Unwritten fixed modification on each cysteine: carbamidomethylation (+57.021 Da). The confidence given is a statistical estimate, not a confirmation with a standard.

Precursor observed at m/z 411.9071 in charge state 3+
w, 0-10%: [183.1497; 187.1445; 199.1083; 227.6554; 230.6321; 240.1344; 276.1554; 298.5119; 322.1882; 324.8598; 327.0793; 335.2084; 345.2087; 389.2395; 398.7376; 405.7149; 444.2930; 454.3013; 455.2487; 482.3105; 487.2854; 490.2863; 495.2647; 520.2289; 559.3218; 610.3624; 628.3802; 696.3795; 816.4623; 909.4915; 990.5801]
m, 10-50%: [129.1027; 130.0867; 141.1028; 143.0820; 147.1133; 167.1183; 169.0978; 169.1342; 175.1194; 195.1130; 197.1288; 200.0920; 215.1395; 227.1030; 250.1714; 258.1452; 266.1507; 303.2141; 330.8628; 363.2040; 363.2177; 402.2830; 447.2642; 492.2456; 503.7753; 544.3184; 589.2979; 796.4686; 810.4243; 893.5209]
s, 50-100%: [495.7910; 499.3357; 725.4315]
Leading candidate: KVPVNHDIVGR
Conf.: 0.90
Modified residues: none | Elemental formula: C54H92N18O15 | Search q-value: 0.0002 | Protein match: glutamate synthase (ferredoxin) (CHLRE_12g514050v5, A0A2K3D3L7) | Species: Chlamydomonas reinhardtii | Observed mass: 1232.699 Da | Order not fixed by the main ion series: K1-V2, I8-G10
Ions assigned: 175.1194 = y1+, 405.7149 = y7++, 444.2930 = y4+, 455.2487 = y8++, 495.2647 = y9-NH3++, 503.7753 = y9++, 559.3218 = y5+, 696.3795 = y6+, 810.4243 = y7+, 909.4915 = y8+
Likely also present: AAPPPAPEPVKR/3 at m/z 410.57, with 143.0820 = b2+, 240.1344 = b3+, 303.2141 = y2+, 402.2830 = y3+, 499.3357 = y4+, 628.3802 = y5+, 725.4315 = y6+, 796.4686 = y7+, 893.5209 = y8+, 990.5801 = y9+

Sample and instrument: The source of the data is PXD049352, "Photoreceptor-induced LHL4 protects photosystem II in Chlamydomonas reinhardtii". Sample organism: Chlamydomonas reinhardtii. Digestion: trypsin. Acquired on Orbitrap Exploris 480.